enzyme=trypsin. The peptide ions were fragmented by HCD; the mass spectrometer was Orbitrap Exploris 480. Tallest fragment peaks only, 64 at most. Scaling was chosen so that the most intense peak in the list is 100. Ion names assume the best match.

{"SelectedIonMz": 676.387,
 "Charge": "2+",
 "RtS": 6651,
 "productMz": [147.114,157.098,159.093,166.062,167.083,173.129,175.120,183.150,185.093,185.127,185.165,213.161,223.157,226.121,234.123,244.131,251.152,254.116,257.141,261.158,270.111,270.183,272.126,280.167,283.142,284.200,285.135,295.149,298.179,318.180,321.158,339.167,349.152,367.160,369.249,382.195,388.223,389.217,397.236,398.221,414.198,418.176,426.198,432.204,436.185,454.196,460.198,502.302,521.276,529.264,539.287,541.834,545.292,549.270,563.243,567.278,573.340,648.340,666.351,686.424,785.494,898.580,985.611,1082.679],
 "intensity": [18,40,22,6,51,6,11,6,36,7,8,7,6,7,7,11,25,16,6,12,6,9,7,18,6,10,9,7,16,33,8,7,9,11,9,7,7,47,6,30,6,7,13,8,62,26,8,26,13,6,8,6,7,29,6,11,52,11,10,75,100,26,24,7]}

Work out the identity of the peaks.
147.11 -> y1, 261.16 -> y2, 318.18 -> y3, 389.22 -> y4, 502.30 -> y5, 573.34 -> y6, 686.42 -> y7, 785.49 -> y8, 898.58 -> y9, 985.61 -> y10, 541.83 -> y11(2+), 270.11 -> b3, 367.16 -> b4, 454.20 -> b5, 567.28 -> b6, 666.35 -> b7, 244.13 -> y2-NH3, 349.15 -> b4-H2O, 436.19 -> b5-H2O, 549.27 -> b6-H2O, 648.34 -> b7-H2O, 339.17 -> a4, 426.20 -> a5, 539.29 -> a6, 157.10 -> int SP-CO, 167.08 -> int SP-H2O, 185.09 -> int SP, 185.17 -> int IV-CO, 213.16 -> int IV, 254.12 -> int SPS-H2O, 272.13 -> int SPS, 280.17 -> int PSI-H2O, 284.20 -> int VIA, 298.18 -> int PSI, 369.25 -> int IALA

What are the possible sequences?
[-17.0265]-QASPSIVIALAGNK
Match probability: 0.99

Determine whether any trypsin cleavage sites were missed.
Zero.

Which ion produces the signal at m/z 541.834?
m/z 541.834: y11(2+), the last 11 residues (PSIVIALAGNK), charge 2+.

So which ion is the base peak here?
m/z 785.494 = y8; the last 8 residues (VIALAGNK), charge 1+.

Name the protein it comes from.
small monomeric GTPase (733058, Q19N36), residues 123 to 136.